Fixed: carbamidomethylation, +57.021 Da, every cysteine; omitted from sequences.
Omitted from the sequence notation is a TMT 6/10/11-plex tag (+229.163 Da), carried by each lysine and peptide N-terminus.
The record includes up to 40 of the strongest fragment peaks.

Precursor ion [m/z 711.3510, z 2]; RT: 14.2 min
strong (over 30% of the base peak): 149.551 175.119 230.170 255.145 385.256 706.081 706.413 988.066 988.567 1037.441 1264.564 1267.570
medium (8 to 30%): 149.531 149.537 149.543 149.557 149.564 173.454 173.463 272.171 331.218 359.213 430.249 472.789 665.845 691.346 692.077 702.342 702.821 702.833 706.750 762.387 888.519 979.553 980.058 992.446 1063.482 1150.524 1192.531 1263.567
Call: EASSSACDLPR (confidence 99%)
Mods: only the fixed ones
Formula: C54[13C]4H97N16[15N]O22S
Error: +3.9 ppm
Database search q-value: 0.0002
Protein match: 2-aminoethanethiol dioxygenase (ADO, Q96SZ5)
Location: 233-243
Taxon: Homo sapiens
Labelled peaks: 175.119 is y1 | 230.170 is tag ion | 255.145 is y2-NH3 | 272.171 is y2 | 331.218 is a1 | 359.213 is b1 | 385.256 is y3 | 430.249 is b2 | 691.346 is b5 | 702.342 is precursor-H2O^2 | 702.833 is precursor-NH3^2 | 762.387 is b6 | 992.446 is y9 | 1037.441 is b8 | 1063.482 is y10 | 1150.524 is b9

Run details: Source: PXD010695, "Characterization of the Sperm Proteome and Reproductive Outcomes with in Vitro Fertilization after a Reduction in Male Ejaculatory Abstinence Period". The sample material stems from Homo sapiens. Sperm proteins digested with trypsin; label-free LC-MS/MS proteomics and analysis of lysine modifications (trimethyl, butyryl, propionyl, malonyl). The sample: material: sperm from semen; clinical group: normal. The protease here was trypsin. Which instrument and fragmentation? Orbitrap Fusion and HCD.